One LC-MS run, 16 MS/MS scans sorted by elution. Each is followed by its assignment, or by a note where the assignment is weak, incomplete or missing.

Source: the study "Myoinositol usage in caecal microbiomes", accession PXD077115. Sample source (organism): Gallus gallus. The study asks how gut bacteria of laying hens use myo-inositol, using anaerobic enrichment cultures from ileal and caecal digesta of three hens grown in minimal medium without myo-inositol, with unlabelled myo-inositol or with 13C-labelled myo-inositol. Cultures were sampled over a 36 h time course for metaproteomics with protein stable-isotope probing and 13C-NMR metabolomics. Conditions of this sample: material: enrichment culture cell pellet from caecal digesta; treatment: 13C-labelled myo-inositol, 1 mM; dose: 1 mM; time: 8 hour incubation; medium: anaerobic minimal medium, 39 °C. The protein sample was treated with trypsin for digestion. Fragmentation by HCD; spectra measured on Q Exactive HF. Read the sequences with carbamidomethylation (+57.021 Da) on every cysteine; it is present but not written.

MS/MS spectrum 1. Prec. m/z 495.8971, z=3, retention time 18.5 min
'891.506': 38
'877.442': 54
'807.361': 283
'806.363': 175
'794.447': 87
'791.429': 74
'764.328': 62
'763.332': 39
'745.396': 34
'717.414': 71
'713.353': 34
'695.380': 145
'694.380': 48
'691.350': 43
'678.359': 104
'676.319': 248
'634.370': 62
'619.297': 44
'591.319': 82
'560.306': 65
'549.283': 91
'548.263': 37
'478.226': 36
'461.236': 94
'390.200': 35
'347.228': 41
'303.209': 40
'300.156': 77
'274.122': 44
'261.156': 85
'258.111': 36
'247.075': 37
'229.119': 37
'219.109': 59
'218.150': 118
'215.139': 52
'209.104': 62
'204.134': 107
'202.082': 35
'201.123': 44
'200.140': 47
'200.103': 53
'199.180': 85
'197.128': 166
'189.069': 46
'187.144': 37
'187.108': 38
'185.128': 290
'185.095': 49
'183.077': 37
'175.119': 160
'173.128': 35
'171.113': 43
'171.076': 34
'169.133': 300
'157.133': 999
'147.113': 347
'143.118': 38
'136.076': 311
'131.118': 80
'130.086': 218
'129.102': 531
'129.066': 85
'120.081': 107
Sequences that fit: no peptide assigned

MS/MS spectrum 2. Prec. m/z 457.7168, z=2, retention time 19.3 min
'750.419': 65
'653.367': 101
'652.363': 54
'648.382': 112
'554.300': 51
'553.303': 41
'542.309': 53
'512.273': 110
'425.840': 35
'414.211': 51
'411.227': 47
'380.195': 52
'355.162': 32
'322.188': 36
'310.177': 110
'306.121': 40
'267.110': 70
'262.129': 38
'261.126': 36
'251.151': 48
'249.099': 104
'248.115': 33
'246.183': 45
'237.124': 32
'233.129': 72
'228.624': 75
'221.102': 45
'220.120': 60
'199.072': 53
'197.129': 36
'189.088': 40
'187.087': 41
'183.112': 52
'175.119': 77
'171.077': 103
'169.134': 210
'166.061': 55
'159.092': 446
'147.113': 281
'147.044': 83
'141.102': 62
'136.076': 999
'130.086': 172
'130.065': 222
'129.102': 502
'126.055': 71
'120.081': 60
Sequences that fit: unknown

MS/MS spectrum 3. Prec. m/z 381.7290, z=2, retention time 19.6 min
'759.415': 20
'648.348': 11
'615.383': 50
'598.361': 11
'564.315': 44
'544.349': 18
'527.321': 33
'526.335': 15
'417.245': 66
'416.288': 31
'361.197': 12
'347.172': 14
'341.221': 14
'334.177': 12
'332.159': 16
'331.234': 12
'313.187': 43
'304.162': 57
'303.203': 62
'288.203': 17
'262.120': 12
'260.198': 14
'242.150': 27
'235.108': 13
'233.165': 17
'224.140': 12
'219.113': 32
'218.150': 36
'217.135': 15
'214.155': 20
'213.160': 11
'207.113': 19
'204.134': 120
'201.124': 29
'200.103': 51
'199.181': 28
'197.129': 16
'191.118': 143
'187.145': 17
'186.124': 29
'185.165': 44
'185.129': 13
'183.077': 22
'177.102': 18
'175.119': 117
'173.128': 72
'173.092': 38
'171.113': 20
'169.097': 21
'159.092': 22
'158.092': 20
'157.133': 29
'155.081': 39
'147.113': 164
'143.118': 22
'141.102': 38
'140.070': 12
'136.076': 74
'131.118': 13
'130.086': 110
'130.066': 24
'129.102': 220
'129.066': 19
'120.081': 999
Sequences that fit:
#1 FAQLVGK [strong]
#2 FAQIVGK [very weak]
Annotated peaks, assuming the first:
147.113	y1
204.134	y2
303.203	y3
416.288	y4
544.349	y5
615.383	y6
219.113	b2
347.172	b3
129.102	y1-H2O
130.086	y1-NH3
186.124	y2-H2O
527.321	y5-NH3
598.361	y6-NH3
191.118	a2
185.165	int. LV-CO
200.103	int. AQ
213.160	int. LV
214.155	int. QL-CO
242.150	int. QL
313.187	int. AQL
341.221	int. QLV
120.081	immonium F

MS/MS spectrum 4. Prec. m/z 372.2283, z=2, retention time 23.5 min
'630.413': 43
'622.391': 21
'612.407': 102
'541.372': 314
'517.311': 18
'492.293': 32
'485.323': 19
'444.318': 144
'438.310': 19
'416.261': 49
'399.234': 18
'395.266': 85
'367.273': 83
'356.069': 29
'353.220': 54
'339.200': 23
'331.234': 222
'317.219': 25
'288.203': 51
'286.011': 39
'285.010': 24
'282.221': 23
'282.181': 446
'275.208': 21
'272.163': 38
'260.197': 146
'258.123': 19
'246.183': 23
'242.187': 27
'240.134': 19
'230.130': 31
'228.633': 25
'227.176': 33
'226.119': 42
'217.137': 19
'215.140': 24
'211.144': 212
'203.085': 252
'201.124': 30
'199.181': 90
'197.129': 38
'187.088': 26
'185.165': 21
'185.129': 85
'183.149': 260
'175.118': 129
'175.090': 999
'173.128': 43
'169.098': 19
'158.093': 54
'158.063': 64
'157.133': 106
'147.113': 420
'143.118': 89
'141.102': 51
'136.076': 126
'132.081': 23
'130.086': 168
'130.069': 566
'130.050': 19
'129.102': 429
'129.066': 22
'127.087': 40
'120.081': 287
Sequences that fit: unidentified

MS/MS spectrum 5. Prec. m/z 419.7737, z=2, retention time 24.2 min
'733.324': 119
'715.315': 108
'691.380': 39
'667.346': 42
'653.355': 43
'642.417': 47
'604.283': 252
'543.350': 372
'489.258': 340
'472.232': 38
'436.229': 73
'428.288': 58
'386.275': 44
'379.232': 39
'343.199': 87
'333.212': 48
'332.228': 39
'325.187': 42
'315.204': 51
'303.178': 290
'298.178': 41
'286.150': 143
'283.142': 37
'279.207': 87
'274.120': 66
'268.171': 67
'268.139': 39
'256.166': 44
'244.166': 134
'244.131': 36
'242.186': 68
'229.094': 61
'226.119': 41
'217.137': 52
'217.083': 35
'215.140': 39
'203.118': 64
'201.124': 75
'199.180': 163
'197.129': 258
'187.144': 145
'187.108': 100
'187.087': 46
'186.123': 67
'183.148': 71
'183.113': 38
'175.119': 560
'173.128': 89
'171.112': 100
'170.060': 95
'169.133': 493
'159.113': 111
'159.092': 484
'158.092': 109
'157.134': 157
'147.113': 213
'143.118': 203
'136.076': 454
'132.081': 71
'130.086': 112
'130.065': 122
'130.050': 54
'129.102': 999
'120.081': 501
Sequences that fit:
#1 VPVPLSVK [weak]
Annotated peaks:
147.113	y1
333.212	y3
543.350	y5
642.417	y6
197.129	b2
129.102	y1-H2O
130.086	y1-NH3
315.204	y3-H2O
428.288	y4-H2O
215.140	y4-NH3²⁺
169.133	a2

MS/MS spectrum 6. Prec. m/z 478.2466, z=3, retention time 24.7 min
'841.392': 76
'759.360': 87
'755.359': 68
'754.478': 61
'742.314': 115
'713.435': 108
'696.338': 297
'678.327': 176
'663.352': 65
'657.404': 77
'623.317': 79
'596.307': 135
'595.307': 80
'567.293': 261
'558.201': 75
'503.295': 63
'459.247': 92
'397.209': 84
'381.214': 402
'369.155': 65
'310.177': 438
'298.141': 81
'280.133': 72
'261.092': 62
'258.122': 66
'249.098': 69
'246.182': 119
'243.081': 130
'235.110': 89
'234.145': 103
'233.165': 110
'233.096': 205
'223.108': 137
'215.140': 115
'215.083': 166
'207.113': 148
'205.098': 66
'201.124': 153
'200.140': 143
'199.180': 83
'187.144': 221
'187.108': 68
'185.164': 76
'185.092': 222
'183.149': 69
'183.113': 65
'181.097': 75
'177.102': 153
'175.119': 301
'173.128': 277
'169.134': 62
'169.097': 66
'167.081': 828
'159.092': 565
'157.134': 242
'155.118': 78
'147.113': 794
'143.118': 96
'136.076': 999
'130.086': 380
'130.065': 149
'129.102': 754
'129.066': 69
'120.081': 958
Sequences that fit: not identified

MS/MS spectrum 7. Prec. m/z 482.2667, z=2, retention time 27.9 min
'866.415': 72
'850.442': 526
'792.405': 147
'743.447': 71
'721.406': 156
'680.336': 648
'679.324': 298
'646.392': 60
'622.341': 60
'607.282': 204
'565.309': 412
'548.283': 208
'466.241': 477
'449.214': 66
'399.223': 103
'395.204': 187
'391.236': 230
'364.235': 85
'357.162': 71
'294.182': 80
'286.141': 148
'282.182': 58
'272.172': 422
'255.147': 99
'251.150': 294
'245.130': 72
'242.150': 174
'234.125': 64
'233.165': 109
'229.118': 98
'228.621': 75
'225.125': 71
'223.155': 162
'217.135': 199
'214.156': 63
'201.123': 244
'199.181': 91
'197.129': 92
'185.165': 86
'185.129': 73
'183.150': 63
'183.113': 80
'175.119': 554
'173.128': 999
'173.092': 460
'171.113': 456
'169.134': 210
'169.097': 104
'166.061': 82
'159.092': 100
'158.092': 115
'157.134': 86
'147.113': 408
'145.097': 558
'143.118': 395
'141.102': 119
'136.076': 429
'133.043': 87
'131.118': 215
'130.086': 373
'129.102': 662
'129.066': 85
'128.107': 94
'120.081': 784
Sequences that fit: unidentified

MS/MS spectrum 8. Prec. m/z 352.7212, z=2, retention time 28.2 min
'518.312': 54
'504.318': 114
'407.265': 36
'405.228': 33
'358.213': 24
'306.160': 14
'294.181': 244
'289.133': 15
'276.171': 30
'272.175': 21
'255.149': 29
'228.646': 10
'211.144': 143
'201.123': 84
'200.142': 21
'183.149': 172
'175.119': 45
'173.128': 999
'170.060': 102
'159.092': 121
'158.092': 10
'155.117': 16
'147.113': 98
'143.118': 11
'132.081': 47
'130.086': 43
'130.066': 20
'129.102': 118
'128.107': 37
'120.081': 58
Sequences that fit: not identified

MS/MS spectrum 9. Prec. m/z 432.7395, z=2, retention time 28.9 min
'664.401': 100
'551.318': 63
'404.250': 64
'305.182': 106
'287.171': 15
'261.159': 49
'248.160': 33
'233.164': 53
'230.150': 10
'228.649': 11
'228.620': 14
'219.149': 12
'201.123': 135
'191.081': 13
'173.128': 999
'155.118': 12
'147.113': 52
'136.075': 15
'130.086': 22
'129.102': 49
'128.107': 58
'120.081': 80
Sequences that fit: unassigned

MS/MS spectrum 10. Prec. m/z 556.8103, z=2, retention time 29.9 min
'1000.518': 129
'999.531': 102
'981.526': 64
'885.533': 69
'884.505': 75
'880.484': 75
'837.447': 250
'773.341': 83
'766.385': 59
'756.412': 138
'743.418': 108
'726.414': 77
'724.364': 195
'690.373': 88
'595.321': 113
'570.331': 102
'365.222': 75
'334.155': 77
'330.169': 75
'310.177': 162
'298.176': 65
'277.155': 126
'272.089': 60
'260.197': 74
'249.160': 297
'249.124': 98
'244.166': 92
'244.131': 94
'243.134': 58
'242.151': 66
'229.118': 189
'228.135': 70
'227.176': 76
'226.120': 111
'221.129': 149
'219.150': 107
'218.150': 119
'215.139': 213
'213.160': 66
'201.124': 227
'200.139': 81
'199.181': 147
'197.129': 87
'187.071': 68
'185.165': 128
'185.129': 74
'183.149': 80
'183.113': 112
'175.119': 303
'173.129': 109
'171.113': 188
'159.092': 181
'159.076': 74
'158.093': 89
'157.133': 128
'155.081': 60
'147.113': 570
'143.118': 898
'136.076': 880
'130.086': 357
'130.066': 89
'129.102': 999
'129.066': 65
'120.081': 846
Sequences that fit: no confident match

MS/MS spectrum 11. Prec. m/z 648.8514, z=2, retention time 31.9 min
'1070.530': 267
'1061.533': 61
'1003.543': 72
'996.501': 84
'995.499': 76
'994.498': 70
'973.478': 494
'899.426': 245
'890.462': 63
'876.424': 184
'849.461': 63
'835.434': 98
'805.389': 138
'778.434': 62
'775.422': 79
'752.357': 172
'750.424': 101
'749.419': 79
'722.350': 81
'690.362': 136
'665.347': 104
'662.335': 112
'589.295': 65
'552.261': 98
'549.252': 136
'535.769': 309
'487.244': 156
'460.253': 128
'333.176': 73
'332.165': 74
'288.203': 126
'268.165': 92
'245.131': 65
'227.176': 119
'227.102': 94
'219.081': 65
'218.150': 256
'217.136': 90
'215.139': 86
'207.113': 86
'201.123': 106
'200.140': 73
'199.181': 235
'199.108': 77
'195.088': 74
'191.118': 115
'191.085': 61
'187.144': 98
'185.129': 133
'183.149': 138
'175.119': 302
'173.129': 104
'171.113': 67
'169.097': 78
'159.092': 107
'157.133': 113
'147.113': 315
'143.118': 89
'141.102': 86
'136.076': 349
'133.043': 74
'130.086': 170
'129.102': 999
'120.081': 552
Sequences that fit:
#1 ILPPADLCELR [very strong]
Annotated peaks:
175.119	y1
288.203	y2
690.362	y5
805.389	y6
876.424	y7
973.478	y8
487.244	y8²⁺
1070.530	y9
535.769	y9²⁺
227.176	b2
199.181	a2
133.043	immonium C(cam)

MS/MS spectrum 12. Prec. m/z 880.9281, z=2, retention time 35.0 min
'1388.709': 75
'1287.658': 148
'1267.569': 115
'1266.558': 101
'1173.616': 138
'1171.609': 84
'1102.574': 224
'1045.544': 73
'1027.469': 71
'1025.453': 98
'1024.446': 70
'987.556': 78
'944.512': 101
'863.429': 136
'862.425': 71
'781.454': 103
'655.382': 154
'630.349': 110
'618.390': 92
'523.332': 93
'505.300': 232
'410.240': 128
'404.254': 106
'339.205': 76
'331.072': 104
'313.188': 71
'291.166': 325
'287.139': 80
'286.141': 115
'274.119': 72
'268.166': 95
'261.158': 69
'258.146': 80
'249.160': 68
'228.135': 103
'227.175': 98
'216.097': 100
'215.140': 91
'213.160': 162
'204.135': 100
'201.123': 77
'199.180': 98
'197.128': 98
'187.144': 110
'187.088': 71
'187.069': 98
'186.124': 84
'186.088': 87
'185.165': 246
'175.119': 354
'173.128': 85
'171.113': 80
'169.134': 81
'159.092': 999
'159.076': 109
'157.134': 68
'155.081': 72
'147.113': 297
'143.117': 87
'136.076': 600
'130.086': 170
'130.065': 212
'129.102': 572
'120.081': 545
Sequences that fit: unidentified

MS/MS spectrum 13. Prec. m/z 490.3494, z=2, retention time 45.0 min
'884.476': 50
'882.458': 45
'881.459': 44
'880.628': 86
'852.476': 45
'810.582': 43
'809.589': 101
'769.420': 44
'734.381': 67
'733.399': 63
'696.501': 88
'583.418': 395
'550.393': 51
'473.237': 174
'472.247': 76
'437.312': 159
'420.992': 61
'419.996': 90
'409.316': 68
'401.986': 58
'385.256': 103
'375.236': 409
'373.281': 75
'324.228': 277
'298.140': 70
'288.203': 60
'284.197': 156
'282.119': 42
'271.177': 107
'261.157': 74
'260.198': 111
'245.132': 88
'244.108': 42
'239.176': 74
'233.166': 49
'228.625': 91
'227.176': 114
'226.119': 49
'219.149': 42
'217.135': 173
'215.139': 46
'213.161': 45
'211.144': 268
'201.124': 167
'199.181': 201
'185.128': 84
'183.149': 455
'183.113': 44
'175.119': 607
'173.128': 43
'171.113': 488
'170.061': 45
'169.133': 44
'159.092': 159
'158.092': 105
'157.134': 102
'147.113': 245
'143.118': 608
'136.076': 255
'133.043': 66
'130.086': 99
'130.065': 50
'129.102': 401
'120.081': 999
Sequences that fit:
#1 VALLPLLLK [strong]
Annotated peaks:
147.113	y1
260.198	y2
373.281	y3
583.418	y5
696.501	y6
809.589	y7
880.628	y8
171.113	b2
284.197	b3
129.102	y1-H2O
130.086	y1-NH3
143.118	a2
324.228	int. LLP
437.312	int. LLPL

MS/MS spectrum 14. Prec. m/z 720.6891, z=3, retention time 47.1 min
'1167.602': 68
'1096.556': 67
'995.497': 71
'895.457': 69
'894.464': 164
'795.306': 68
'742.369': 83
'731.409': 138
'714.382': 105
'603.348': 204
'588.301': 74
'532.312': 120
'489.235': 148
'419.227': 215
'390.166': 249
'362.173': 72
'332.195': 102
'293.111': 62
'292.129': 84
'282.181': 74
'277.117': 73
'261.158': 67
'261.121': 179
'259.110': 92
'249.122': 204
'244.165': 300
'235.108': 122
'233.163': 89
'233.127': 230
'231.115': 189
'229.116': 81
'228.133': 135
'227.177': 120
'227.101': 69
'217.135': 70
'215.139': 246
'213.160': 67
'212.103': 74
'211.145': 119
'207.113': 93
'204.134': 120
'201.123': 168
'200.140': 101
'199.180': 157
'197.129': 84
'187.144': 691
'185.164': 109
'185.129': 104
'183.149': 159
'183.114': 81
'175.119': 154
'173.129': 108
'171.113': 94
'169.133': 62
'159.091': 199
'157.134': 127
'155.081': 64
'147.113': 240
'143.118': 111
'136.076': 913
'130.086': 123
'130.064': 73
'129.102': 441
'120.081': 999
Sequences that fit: unassigned

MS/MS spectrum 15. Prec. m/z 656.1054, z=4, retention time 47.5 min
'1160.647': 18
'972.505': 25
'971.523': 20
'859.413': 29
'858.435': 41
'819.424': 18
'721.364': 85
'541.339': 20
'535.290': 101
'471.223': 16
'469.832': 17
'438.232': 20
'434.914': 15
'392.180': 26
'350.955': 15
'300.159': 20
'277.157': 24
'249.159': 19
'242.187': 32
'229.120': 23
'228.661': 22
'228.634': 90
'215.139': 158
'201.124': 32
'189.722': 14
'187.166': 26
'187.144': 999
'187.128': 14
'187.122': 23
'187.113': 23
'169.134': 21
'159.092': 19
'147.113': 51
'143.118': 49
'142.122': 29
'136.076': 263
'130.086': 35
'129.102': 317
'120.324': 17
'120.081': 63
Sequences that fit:
#1 TLADLKLDYLDLYLIHWPSGFK [strong]
Annotated peaks:
147.113	y1
438.232	y4
535.290	y5
721.364	y6
858.435	y7
971.523	y8
215.139	b2
129.102	y1-H2O
130.086	y1-NH3
277.157	y2-NH3
187.144	a2
201.124	int. DL-CO
229.120	int. DL
242.187	int. LK
300.159	int. LAD
392.180	int. LDY
120.081	immonium F
136.076	immonium Y
159.092	immonium W

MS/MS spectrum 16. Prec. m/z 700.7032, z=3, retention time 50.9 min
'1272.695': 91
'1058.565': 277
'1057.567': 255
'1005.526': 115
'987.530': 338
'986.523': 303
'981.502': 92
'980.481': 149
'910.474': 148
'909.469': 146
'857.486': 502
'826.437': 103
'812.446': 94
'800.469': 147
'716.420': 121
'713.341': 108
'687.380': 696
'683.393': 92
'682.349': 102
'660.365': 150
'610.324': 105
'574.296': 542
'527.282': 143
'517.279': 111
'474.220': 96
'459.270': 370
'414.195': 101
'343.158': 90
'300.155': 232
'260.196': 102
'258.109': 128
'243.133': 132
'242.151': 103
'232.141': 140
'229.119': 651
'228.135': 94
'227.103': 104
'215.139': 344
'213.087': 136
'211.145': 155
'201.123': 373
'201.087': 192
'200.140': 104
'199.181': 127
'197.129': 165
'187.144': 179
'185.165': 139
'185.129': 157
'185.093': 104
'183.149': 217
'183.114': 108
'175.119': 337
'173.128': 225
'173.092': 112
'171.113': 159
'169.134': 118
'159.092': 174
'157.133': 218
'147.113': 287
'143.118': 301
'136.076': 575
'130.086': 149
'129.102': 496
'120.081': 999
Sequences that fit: none found